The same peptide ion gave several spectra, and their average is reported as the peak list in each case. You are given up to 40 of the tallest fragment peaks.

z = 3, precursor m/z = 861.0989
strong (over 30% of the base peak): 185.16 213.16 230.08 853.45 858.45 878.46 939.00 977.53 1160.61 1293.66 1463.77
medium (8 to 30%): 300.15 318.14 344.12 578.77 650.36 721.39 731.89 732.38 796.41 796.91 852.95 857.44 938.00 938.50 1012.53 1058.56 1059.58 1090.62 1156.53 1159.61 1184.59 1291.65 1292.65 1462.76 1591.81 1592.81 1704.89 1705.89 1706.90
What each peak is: 878.46: y8; 977.53: y9; 1090.62: y10; 318.14: b3-H2O
Best match: ATYPPFESIGANNEIVGFDIDLAK
Confidence: tentative, 60%
Other possibilities: something unlisted - tentative, 40%

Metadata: Source organism: Escherichia coli. Fragmentation was carried out by HCD.